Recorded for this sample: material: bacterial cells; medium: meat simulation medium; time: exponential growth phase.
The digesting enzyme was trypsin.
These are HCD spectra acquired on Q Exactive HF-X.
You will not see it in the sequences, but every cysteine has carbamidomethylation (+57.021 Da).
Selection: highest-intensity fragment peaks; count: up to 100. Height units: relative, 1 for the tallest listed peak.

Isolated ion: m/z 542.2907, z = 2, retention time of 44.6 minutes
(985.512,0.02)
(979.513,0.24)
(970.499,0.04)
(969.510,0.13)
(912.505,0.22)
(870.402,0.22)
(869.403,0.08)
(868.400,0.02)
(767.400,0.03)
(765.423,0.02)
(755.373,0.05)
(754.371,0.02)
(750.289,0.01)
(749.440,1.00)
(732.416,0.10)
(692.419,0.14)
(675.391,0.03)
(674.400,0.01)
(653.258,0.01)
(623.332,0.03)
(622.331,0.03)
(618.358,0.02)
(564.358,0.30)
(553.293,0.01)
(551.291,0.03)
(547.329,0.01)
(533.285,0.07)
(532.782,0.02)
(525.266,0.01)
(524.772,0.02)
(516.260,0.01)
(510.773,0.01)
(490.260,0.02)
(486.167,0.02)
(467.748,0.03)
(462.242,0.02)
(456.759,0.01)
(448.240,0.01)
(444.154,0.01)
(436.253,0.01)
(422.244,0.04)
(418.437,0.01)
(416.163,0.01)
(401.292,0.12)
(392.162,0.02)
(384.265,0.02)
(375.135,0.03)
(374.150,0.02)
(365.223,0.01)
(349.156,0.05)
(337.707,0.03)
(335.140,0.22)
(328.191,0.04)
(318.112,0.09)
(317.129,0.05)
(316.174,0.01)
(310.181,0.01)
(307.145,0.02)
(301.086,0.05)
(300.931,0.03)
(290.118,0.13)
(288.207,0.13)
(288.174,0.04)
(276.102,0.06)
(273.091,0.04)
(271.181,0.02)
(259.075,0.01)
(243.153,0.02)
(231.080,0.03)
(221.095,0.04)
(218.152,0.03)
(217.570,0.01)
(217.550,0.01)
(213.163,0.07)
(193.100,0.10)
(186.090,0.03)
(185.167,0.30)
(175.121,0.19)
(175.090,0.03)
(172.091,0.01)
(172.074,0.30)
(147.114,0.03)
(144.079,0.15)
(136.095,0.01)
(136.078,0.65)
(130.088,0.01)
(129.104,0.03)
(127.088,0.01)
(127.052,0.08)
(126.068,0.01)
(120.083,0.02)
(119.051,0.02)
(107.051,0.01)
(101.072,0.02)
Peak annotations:
ion	m/z
y1	175.121
y2	288.207
y3	401.292
y4	564.358
y5	692.419
y6	749.440
y7	912.505
y7^2+	456.759
b2	172.074
b3	335.140
b4	392.162
y2-NH3	271.181
y3-NH3	384.265
y4-NH3	547.329
y5-NH3	675.391
y6-NH3	732.416
y7-NH3^2+	448.240
b3-H2O	317.129
b3-NH3	318.112
b4-H2O	374.150
b4-NH3	375.135
a2	144.079
a3	307.145
prec-H2O^2+	533.285
int. GQ	186.090
int. GY-CO	193.100
int. GY	221.095
int. YGQ	349.156
int. GQYL	462.242
imm Q	101.072
imm Y	136.078
Proposed sequence: NGYGQYLLR
P(correct): 0.99
Alternative assignments: none close
Modified residues: none; Calculated mass: 1082.5509 Da; Intensity explained: 63%; Bond coverage: 7 of 8; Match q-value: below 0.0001; Observed mass: 1082.567 Da; Residues the ladder does not order: N1-G2
Likely interfering peptide: IVDMAEGFAK/2 at m/z 540.78, with y1 147.114, b2 213.163, y2 218.152, b3 328.191, y3 365.223, y4 422.244, y5 551.291, y6 622.331, y8 868.400